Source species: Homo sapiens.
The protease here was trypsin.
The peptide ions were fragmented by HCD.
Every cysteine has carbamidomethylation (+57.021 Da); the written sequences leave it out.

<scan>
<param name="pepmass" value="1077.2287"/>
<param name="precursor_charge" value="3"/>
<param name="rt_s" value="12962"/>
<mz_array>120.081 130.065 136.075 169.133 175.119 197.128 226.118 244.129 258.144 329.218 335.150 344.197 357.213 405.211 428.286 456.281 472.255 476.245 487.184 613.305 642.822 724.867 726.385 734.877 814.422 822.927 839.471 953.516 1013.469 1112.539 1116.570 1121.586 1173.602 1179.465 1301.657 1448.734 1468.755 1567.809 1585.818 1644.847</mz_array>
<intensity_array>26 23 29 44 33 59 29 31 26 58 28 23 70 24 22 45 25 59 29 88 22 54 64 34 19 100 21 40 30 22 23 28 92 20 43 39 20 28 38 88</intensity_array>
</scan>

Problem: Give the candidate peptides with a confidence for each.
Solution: VSGLVVDTGHGVTYTVPVFQGYNLLHATER
Chance of being right: 99%

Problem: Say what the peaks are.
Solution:
| m/z | ion |
|---|---|
| 175.119 | y_1+ |
| 405.211 | y_3+ |
| 476.245 | y_4+ |
| 613.305 | y_5+ |
| 726.385 | y_6+ |
| 839.471 | y_7+ |
| 953.516 | y_8+ |
| 1116.570 | y_9+ |
| 1173.602 | y_10+ |
| 1301.657 | y_11+ |
| 1448.734 | y_12+ |
| 724.867 | y_12++ |
| 1644.847 | y_14+ |
| 822.927 | y_14++ |
| 244.129 | b_3+ |
| 357.213 | b_4+ |
| 456.281 | b_5+ |
| 1121.586 | b_12+ |
| 1585.818 | b_16+ |
| 642.822 | y_11-NH3++ |
| 226.118 | b_3-H2O+ |
| 734.877 | b_15-H2O++ |
| 1567.809 | b_16-H2O+ |
| 329.218 | a_4+ |
| 428.286 | a_5+ |
| 169.133 | VP-CO internal |
| 197.128 | VP internal |
| 258.144 | SGL internal |
| 344.197 | PVF internal |
| 472.255 | PVFQ internal |
| 120.081 | F immonium |
| 136.075 | Y immonium |